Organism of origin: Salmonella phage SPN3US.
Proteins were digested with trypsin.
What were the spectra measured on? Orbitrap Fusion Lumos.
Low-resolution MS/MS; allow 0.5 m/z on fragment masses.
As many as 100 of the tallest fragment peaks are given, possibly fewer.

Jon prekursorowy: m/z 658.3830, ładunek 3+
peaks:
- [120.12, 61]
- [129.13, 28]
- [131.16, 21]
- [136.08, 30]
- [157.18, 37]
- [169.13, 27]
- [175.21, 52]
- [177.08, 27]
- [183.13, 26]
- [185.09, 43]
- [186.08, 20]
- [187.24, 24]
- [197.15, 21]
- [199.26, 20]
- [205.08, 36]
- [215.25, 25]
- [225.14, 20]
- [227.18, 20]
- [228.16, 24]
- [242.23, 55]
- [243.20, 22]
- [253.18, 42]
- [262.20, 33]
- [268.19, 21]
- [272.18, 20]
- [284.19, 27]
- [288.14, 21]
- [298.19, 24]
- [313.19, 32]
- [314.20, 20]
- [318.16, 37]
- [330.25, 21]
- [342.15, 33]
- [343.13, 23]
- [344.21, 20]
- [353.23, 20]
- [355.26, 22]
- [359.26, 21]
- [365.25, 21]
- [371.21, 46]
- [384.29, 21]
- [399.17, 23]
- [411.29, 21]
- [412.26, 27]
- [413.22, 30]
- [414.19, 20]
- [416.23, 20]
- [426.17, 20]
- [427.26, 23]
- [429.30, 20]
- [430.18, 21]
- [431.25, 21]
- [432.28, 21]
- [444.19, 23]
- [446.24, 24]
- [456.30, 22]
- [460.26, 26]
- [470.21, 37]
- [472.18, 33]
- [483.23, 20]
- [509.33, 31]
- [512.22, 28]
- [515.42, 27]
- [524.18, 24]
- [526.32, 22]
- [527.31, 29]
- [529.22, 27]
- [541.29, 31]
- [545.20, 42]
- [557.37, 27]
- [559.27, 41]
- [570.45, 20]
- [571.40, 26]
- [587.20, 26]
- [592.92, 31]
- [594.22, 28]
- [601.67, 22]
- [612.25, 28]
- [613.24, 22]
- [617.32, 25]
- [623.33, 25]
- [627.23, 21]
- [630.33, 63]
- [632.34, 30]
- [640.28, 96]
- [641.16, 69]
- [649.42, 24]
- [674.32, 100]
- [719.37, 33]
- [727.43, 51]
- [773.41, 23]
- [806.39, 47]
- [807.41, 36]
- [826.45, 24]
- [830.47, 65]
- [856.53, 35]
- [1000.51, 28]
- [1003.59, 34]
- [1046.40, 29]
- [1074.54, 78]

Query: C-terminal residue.
Arginine, R.

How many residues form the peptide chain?
It contains 20 residues.

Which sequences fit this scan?
* GFLFGAPVALGLGVGFVPVR, probability 99%

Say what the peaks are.
- 120.12: imm(F)
- 175.21: y1+
- 177.08: a2+
- 205.08: b2+
- 318.16: b3+
- 353.23: y3-H2O+
- 371.21: y3+
- 470.21: y4+
- 557.37: y11++
- 592.92: y12++
- 617.32: y5+
- 674.32: y6+
- 773.41: y7+
- 830.47: y8+
- 1000.51: y10+

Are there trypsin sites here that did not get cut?
No.

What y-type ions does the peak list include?
y1, y3, y4, y5, y6, y7, y8, y10, y11 and y12.